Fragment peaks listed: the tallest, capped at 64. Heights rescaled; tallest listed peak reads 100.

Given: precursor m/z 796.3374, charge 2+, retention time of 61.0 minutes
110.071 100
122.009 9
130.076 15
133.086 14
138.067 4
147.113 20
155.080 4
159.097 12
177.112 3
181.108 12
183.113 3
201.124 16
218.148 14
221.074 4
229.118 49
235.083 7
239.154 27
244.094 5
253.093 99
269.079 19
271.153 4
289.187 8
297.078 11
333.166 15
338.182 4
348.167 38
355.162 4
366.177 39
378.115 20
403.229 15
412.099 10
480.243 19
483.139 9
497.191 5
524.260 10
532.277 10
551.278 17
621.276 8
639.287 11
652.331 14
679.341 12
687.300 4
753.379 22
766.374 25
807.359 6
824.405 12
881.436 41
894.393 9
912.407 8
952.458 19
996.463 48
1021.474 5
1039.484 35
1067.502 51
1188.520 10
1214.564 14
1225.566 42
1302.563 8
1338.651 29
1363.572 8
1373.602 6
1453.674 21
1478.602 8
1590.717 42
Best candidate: IDC[Methylthio]FADGATTAFGEK
P(correct): 0.90
Other candidates: none close
Calculated mass: 1590.6694 Da
Precursor mass error: -5.8 ppm
Explained intensity: 31%
Cleavages seen: 11 of 14
Residues the ladder does not order: G7-A8, F12-E14
Fragment ions: y1 = 147.113, a2 = 201.124, b2 = 229.118, int(ADG) = 244.094, b3 = 378.115, int(DC[Methylthio]F) = 412.099, y4 = 480.243, int(DC[Methylthio]FA) = 483.139, y5 = 551.278, y6 = 652.331, y7 = 753.379, y9 = 881.436, y10 = 996.463, y11 = 1067.502, y12 = 1214.564, y13 = 1363.572, y14 = 1478.602
Probable co-eluting peptide: HDIWSWSFENAAK (2+, m/z 795.87): y2 = 218.148, b2 = 253.093, y3 = 289.187, b3 = 366.177, y4 = 403.229, y5 = 532.277, b5 = 639.287, y6 = 679.341, y7 = 766.374, y8 = 952.458, y9 = 1039.484, y10 = 1225.566, y11 = 1338.651, y12 = 1453.674

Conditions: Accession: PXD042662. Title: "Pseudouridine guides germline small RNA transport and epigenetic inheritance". Derived from Arabidopsis thaliana. The sample: extract: anti-GFP immunoprecipitation. Protein digestion was performed with trypsin. Measurements were performed with Orbitrap Exploris 480 as the instrument.